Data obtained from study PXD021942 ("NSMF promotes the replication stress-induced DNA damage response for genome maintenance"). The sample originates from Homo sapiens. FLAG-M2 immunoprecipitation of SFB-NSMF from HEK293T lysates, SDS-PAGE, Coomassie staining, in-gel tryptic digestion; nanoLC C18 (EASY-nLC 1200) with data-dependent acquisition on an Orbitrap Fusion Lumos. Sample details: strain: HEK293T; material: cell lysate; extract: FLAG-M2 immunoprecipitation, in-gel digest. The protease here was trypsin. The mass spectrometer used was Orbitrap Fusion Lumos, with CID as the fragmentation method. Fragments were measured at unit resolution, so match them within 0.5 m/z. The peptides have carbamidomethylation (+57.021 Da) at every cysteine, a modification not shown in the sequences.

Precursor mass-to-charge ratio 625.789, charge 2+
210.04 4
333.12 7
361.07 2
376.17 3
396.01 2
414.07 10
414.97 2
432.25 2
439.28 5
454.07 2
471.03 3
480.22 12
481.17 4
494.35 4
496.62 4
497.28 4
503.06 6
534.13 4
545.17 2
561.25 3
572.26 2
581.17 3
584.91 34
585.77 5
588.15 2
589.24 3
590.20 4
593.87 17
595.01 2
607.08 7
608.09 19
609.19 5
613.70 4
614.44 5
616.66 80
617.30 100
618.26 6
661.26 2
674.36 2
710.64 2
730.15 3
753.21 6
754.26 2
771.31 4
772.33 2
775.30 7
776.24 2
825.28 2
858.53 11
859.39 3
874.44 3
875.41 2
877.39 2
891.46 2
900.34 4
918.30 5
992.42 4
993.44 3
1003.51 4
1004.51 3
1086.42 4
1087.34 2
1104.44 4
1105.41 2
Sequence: EEDM(ox)IHFWK - high, 90%
Chemical formula: C57H79N13O17S
Bonds covered: 6 of 8
From protein: NMDA receptor synaptonuclear signaling and neuronal migration factor (NSMF, Q6X4W1)
Position in protein: 434-442
Neutral mass: 1249.563 Da
Residues whose order the peaks leave open: M4-I5, W8-K9
Peak identities:
333.12  y2
439.28  y6^2
480.22  y3
481.17  y3 M+1
503.06  b4-18
561.25  y8^2
616.66  parent-18^2
617.30  y4
618.26  y4 M+1
753.21  b6-18
771.31  b6
772.33  b6 M+1
877.39  y6
900.34  b7-18
918.30  b7
992.42  y7
993.44  y7 M+1
1086.42  b8-18
1087.34  b8-18 M+1